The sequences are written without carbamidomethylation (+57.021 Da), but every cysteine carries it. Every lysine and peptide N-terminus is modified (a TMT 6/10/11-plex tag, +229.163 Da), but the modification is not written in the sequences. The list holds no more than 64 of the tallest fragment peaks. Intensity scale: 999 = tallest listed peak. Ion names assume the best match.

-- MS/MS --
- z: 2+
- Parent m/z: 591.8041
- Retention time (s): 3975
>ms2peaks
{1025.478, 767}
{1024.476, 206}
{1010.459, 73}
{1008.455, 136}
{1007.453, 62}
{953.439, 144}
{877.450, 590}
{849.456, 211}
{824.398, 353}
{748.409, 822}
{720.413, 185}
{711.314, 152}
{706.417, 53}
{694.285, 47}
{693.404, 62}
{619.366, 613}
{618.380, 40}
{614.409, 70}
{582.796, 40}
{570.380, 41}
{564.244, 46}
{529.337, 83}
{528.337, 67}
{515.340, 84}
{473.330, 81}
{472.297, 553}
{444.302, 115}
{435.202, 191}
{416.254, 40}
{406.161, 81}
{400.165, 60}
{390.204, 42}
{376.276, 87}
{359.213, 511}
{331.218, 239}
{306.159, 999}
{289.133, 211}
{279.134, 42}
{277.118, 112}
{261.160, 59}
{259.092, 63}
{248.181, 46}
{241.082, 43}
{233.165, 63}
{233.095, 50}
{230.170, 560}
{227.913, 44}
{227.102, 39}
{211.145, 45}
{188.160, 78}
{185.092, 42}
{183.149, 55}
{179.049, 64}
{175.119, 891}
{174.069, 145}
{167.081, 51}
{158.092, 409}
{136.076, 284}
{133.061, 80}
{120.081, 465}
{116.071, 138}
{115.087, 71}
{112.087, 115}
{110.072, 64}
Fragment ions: 112.087: immonium R-NH3 | 120.081: immonium F | 158.092: y1-NH3 | 175.119: y1 | 230.170: tag ion | 233.165: internal LF-CO | 241.082: internal EE-H2O | 259.092: internal EE | 261.160: internal LF | 277.118: internal FE | 289.133: y2-NH3 | 306.159: y2 | 331.218: a1 | 359.213: b1 | 390.204: internal LFE | 406.161: internal FEE | 435.202: y3 | 444.302: a2 | 472.297: b2 | 564.244: y4 | 582.796: p-H2O^2+ | 619.366: b3 | 694.285: y5-NH3 | 711.314: y5 | 720.413: a4 | 748.409: b4 | 824.398: y6 | 849.456: a5 | 877.450: b5
Suggested sequence: ELFEEMR, 99%
Modifications: only the fixed ones
Molecular formula: C49[13C]4H84N11[15N]O16S
Calculated monoisotopic mass: 1181.5953 Da
Error: -1.4 ppm
Intensity explained: 72%
Bonds covered: 6 of 6
Residues whose order the peaks leave open: none

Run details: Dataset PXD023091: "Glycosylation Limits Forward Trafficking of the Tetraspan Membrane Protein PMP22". Sample organism: Homo sapiens. Sample details: strain: HEK293; material: cell lysate; treatment: anti-myc co-immunoprecipitation (PMP22 bait); extract: anti-myc immunoprecipitate; method: TMT 6-plex, MudPIT LC-MS/MS. Enzyme: trypsin. Fragmentation used: HCD.